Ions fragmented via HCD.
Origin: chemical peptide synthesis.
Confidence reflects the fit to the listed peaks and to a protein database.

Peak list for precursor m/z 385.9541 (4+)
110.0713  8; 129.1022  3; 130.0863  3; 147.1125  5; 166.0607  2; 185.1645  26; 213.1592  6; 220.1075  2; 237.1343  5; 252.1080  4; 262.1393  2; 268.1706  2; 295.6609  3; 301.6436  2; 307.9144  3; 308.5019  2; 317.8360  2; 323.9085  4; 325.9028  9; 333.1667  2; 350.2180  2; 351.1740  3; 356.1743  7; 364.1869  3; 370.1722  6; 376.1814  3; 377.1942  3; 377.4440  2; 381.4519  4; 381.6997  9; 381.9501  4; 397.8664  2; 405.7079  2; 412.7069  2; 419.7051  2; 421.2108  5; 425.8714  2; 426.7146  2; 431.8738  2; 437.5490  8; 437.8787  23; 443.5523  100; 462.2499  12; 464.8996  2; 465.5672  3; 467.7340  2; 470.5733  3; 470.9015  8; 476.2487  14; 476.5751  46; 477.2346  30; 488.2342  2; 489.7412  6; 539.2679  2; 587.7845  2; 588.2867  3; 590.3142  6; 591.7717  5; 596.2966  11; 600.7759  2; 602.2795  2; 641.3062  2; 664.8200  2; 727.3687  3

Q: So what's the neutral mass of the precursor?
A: The expression (m/z − 1.00728) × 4 evaluates to 1539.787 Da.

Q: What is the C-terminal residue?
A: Lysine [K].

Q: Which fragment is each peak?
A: 147.1125 = y1 | 262.1393 = y2 | 376.1814 = y3 | 477.2346 = y4 | 590.3142 = y5 | 295.6609 = y5²⁺ | 727.3687 = y6 | 364.1869 = y6²⁺ | 421.2108 = y7²⁺ | 489.7412 = y8²⁺ | 596.2966 = y10²⁺ | 397.8664 = y10³⁺ | 664.8200 = y11²⁺ | 443.5523 = y11³⁺ | 476.5751 = y12³⁺ | 213.1592 = b2 | 350.2180 = b3 | 476.2487 = b8²⁺ | 317.8360 = b8³⁺ | 465.5672 = b12³⁺ | 129.1022 = y1-H2O | 130.0863 = y1-NH3 | 587.7845 = y10-NH3²⁺ | 467.7340 = b8-NH3²⁺ | 185.1645 = a2 | 381.4519 = parent-H2O⁴⁺ | 381.6997 = parent-NH3⁴⁺ | 237.1343 = int. VH | 252.1080 = int. HN | 351.1740 = int. VHN | 488.2342 = int. HNVH | 110.0713 = immonium H | 381.9501 = parent-NH3⁴⁺ isotope | 588.2867 = y10-NH3²⁺ isotope

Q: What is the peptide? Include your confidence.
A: LVHNVHNHITNDK
Reliability: 99%

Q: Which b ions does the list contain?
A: b2, b3, b8 and b12.

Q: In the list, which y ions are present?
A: y1, y2, y3, y4, y5, y6, y7, y8, y10, y11 and y12.